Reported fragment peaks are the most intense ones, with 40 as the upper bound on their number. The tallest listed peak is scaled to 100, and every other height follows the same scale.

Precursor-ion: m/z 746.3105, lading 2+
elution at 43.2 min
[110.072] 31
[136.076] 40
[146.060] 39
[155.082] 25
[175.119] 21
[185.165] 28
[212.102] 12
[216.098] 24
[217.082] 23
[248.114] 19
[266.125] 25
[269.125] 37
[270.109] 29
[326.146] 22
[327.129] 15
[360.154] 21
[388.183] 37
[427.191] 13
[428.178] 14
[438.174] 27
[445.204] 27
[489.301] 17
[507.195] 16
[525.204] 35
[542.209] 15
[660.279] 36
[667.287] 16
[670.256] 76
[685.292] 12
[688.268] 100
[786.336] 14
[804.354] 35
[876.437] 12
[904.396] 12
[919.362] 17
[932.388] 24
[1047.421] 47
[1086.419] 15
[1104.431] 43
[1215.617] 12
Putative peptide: GAHGDSYPFDGPGNT
How sure: 99%
Modified residues: none; Chemical formula: C64H86N18O24; Theoretical neutral mass: 1490.6062 Da; Mass error: +0.1 ppm; Share of listed intensity explained: 83%; Bond coverage: 7 of 14; Protein's organism: Homo sapiens; Specificity: one end was not made by the enzyme
Peak labels: 688.268 [b_7] | 670.256 [b_7-18] | 1047.421 [b_10] | 1104.431 [b_11] | 136.076 [imm. Y] | 388.183 [y_4] | 269.125 [int(PGN)] | 660.279 [a_7] | 804.354 [y_8] | 525.204 [b_6] | 110.072 [imm. H] | 270.109 [int(DGP)] | 445.204 [y_5] | 438.174 [b_5] | 155.082 [int(GP)] | 266.125 [b_3] | 216.098 [y_2-18] | 932.388 [b_9] | 217.082 [y_2-17] | 326.146 [int(GPGN)] | 360.154 [int(PFD)] | 248.114 [b_3-18] | 507.195 [b_6-18] | 327.129 [int(DGPG)] | 1086.419 [b_11-18] | 786.336 [y_8-18] | 428.178 [y_5-17] | 427.191 [y_5-18] | 212.102 [int(GPG)] | 904.396 [a_9]

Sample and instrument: The sample was taken from Homo sapiens. Experimental condition: material: laser-microdissected kidney biopsy tissue (FFPE); clinical group: idiopathic nephrotic syndrome. Protein digestion was performed with trypsin. Acquired on Orbitrap Exploris 480 with HCD.